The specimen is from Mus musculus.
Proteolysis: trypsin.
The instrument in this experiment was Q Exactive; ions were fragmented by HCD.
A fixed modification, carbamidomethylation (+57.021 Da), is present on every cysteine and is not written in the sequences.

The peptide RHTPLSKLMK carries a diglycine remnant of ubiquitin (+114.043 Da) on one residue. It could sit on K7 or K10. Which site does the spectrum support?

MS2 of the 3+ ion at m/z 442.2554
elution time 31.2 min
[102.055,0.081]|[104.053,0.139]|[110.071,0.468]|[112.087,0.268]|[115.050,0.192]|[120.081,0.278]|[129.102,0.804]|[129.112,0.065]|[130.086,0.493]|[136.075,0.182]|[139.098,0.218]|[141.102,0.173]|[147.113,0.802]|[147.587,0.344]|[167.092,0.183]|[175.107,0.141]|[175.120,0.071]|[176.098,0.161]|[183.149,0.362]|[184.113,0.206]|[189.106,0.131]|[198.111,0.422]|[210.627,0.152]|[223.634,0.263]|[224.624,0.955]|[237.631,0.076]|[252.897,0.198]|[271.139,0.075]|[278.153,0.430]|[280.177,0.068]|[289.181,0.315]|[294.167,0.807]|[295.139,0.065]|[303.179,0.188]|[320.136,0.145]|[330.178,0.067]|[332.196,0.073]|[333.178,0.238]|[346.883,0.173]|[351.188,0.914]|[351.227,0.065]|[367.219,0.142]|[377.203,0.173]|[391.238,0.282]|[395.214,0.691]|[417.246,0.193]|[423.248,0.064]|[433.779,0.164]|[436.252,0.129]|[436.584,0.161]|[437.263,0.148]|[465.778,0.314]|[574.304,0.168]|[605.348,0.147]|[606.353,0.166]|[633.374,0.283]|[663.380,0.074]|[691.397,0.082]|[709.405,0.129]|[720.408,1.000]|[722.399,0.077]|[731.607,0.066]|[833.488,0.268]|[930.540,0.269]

Site = K7; peptide = RHTPLSK(gg)LMK. Compatible with y1 at 147.113, y2 at 278.153 and y3 at 391.238: K7. Not compatible: K10.

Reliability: 99%
Ion assignments: 104.05 is M immonium, 110.07 is H immonium, 112.09 is R-NH3 immonium, 129.10 is y1-H2O, 129.11 is a1, 130.09 is y1-NH3, 147.11 is y1, 147.59 is b2++, 189.11 is b3-H2O++, 198.11 is b3++, 237.63 is b4-H2O++, 278.15 is y2, 294.17 is b2, 303.18 is b5++, 330.18 is int. SK(gg), 367.22 is a3, 377.20 is b3-H2O, 391.24 is y3, 395.21 is b3, 417.25 is y6++, 436.25 is prec-H2O+++, 436.58 is prec-NH3+++, 465.78 is y7++, 574.30 is int. SK(gg)LM, 605.35 is b5, 633.37 is y4, 720.41 is y5, 833.49 is y6, 930.54 is y7